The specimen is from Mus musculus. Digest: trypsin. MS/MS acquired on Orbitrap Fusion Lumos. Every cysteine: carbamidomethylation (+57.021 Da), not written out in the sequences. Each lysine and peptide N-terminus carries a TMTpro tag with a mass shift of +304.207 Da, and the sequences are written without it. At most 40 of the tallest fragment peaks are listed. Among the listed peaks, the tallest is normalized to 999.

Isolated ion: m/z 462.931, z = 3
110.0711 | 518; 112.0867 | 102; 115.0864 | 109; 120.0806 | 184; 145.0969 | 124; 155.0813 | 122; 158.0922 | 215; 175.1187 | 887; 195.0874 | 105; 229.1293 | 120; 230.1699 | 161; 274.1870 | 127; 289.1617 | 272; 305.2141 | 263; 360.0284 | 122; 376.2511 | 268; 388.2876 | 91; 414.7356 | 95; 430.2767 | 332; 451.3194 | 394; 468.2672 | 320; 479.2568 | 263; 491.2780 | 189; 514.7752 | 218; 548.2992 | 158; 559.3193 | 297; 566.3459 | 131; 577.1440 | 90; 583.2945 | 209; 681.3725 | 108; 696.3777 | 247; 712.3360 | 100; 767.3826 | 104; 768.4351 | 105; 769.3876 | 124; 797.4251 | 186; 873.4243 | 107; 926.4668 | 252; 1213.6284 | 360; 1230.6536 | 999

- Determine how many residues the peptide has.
  It has 9 residues.

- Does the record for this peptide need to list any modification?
  Nope.

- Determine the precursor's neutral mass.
  M = (m/z − 1.00728) × 3 = 1385.771 Da.

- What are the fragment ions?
  175.1187 = y1 +R | 430.2767 = y4 +ALA | 559.3193 = y5 +E | 696.3777 = y6 +H | 797.4251 = y7 +T | 926.4668 = y8 +E | 414.7356 = b4++ | 479.2568 = b5++ +E | 514.7752 = b6++ +A | 158.0922 = y1-NH3 | 229.1293 = y2-NH3 | 110.0711 = immonium H | 112.0867 = immonium R-NH3 | 305.2141 = whole tag

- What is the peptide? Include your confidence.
  RETHEALAR (almost certain)

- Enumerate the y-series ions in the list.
  y1, y4, y5, y6, y7 and y8.